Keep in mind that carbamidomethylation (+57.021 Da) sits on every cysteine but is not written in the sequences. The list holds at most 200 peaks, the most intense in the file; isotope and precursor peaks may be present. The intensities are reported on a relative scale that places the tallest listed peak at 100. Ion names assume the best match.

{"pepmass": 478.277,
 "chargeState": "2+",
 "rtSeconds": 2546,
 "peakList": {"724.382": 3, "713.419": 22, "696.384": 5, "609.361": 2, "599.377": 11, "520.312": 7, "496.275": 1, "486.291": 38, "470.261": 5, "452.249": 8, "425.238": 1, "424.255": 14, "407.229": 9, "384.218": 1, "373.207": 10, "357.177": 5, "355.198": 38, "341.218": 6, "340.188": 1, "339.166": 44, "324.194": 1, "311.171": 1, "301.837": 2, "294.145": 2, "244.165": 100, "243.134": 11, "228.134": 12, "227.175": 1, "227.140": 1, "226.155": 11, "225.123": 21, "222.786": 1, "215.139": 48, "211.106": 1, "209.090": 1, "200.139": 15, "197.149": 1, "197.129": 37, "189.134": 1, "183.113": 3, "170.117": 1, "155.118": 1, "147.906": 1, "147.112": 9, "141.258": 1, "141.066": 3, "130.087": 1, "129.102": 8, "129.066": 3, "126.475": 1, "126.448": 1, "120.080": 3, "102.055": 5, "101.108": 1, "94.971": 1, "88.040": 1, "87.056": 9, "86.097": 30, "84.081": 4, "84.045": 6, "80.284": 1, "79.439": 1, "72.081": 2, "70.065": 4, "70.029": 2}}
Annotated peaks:
y1 +K 147.11
y2 +P 244.17
y3 +E 373.21
y4 +L 486.29
y5 +I 599.38
y6 +N 713.42
b2 +EL 243.13
b3 +N 357.18
b4 +I 470.26
y1-H2O 129.10
y1-NH3 130.09
y2-H2O 226.16
y2-NH3 227.14
y3-H2O 355.20
b2-H2O 225.12
b3-H2O 339.17
b4-H2O 452.25
a1 102.06
a2 215.14
internal LN-CO 200.14
internal IL 227.18
internal LN 228.13
internal LEP 340.19
internal LNI 341.22
immonium P 70.07
immonium E-H2O 84.05
immonium K-NH3 84.08
immonium L/I 86.10
immonium N 87.06
immonium K 101.11
Peptide call: ELNILEPK
Reliability: 99%
Modified residues: none | Elemental formula: C43H74N10O14 | Monoisotopic mass: 954.5386 Da | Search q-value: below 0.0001 | From protein: 26S proteasome regulatory subunit RPN1 (SMACR_04798, A0A8S9A7L0) | Location: 341-348 | Protein's organism: Sordaria macrospora | Neutral mass: 954.539 Da

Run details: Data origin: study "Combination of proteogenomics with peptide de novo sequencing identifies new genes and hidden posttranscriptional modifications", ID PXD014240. The sample material stems from Sordaria macrospora. Sample details: strain: R19027 (wild type); genotype: wild type; genome: PRJNA391581; material: mycelium; time: 7 days; medium: BMM liquid medium; method: trypsin digestion, pH 8. Protease for the digest: trypsin.